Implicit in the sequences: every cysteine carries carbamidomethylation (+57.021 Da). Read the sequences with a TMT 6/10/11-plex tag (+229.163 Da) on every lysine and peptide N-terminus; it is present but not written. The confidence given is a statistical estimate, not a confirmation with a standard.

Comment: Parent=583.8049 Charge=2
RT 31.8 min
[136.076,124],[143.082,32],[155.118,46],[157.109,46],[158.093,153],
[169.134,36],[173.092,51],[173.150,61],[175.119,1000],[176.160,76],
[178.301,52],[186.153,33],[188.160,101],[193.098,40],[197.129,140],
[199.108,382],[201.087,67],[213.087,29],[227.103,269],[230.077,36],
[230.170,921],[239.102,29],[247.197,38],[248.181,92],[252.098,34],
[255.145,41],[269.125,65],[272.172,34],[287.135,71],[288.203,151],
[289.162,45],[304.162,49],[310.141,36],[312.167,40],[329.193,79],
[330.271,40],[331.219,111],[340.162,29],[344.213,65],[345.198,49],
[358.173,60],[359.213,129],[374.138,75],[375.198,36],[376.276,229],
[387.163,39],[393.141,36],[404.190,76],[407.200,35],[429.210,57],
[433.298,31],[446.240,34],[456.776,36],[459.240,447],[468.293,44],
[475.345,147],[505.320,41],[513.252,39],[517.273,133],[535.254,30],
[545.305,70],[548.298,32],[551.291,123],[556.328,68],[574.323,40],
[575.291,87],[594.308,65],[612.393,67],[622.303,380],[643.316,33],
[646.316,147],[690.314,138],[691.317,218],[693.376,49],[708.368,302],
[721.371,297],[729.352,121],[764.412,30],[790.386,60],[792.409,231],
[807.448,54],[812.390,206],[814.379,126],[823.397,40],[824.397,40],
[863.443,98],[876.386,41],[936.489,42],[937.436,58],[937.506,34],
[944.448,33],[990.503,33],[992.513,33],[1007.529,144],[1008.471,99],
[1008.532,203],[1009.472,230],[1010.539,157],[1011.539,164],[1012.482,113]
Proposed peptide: NDYVAAER - 0.99
Mass error: +1.9 ppm; Share of listed intensity explained: 43%; Cleavages seen: 7 of 7; Protein match: Gamma-soluble NSF attachment protein (Napg, Q9CWZ7); Location: 208-215; Protein's organism: Mus musculus; Observed mass: 1165.595 Da
Labelled peaks: 136.076 is Imm-Y | 157.109 is y1-H2O+ | 158.093 is y1-NH3+ | 175.119 is y1+ | 230.170 is intact tag | 287.135 is y2-NH3+ | 304.162 is y2+ | 344.213 is b1+ | 358.173 is y3-NH3+ | 375.198 is y3+ | 429.210 is y4-NH3+ | 446.240 is y4+ | 459.240 is b2+ | 545.305 is y5+ | 575.291 is precursor-NH3++ | 594.308 is a3+ | 622.303 is b3+ | 693.376 is a4+ | 708.368 is y6+ | 721.371 is b4+ | 764.412 is a5+ | 792.409 is b5+ | 823.397 is y7+ | 824.397 is y7+ M+1 | 863.443 is b6+

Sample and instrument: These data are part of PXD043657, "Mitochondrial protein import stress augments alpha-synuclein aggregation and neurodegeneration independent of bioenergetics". The specimen is from Mus musculus. Sample details: material: spinal cord, Triton X-100 insoluble fraction; extract: 0.5% Triton X-100 insoluble fraction. Digested with trypsin. The measurements were made on Orbitrap Fusion Lumos.